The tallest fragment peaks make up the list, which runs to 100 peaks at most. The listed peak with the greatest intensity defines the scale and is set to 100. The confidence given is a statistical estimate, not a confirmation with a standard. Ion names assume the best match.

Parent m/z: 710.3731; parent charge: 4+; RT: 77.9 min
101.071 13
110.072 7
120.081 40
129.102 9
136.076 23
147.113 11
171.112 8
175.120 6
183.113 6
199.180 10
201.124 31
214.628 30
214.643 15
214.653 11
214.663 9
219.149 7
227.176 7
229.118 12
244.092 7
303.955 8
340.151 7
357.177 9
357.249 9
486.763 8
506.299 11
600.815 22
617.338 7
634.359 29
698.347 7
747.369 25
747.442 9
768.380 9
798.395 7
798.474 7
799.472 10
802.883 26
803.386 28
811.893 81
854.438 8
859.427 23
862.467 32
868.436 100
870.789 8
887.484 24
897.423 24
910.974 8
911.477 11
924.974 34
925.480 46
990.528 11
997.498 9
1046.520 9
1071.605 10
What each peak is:
m/z 147.113: y1
m/z 506.299: y4
m/z 634.359: y5
m/z 747.442: y6
m/z 862.467: y7
m/z 990.528: y8
m/z 870.789: y23^3
m/z 229.118: b2
m/z 997.498: b9
m/z 747.369: b14^2
m/z 811.893: b15^2
m/z 868.436: b16^2
m/z 924.974: b17^2
m/z 1046.520: b19^2
m/z 129.102: y1-18
m/z 617.338: y5-17
m/z 798.474: y7-64
m/z 486.763: y8-18^2
m/z 802.883: b15-18^2
m/z 803.386: b15-17^2
m/z 859.427: b16-18^2
m/z 201.124: a2
m/z 171.112: internal VA
m/z 199.180: internal LL-28
m/z 227.176: internal LL
m/z 244.092: internal QD
m/z 357.177: internal LQD
m/z 101.071: immonium Q
m/z 925.480: b17^2 isotope
Leading candidate: EVADEVTRPRPAGDELLQDIQVM[+15.9949]LK, probability 90%
Modifications: oxidation on M23 | Chemical formula: C121H204N34O42S | Precursor mass error: +1.4 ppm | Explained intensity: 66% | Bond coverage: 11 of 24 | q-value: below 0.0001 | From protein: DNA replication licensing factor MCM5 (Mcm5, P49718) | Protein's organism: Mus musculus | Neutral mass: 2837.463 Da | Residues whose order the peaks leave open: E1-V2, A3-P9, R10-D14, V22-L24

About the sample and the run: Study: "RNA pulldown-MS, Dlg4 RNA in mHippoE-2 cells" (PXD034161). Organism of origin: Mus musculus. Biotinylated synthetic RNA baits (A or m6A) on streptavidin-agarose incubated with mHippoE-2 cell lysate, washed at least five times, eluted with free biotin; LC-MS/MS on Q Exactive HF. Recorded for this sample: strain: mHippoE-2; material: hippocampal cell line lysate; extract: RNA pulldown, streptavidin-agarose, biotin elution. Proteolysis was carried out with trypsin. The experiment used Q Exactive HF as its mass spectrometer.